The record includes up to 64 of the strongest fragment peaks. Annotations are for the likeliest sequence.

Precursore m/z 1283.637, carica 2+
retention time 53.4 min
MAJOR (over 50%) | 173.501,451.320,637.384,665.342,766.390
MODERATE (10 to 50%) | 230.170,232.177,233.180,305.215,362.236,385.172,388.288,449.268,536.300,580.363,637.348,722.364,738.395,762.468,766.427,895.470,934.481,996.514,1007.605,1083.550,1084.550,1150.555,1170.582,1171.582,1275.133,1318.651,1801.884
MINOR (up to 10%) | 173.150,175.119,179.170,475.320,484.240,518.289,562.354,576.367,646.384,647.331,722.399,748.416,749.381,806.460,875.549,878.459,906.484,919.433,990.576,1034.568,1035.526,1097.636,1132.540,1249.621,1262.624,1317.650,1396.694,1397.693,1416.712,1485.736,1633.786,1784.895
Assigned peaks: 451.320 y1 +K[+304.2071]; 580.363 y2 +E; 637.384 y3 +G; 766.427 y4 +E; 895.470 y5 +E; 996.514 y6 +T; 1083.550 y7 +S; 1170.582 y8 +S; 1317.650 y9 +F; 1416.712 y10 +V; 362.236 b1 +[+304.2071]-G; 449.268 b2 +S; 536.300 b3 +S; 665.342 b4 +E; 766.390 b5 +T; 934.481 b7 +PA; 1035.526 b8 +T; 1150.555 b9 +D; 1249.621 b10 +V; 1396.694 b11 +F; 562.354 y2-H2O; 748.416 y4-H2O; 518.289 b3-H2O; 647.331 b4-H2O; 1132.540 b9-H2O; 637.348 a4; 738.395 a5; 906.484 a7; 1275.133 precursor-NH3(2+); 385.172 internal PATD; 484.240 internal PATDV; 305.215 intact tag; 1084.550 y7 iso1; 1171.582 y8 iso1; 1397.693 b11 iso1
Best hit: [+304.2071]-GSSETPATDVFSSTEEGEK[+304.2071]
ID confidence: 99%
Mods: a TMTpro tag on the N-terminus and a TMTpro tag on K19 | Calculated monoisotopic mass: 2565.2579 Da | Backbone bonds with an ion: 17 of 18 | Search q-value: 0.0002

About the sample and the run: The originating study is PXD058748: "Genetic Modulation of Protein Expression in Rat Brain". The biological material was derived from Rattus norvegicus. Conditions of this sample: material: whole brain. Enzymatic digestion was performed using trypsin. Fragmentation: HCD; instrument: Orbitrap Fusion.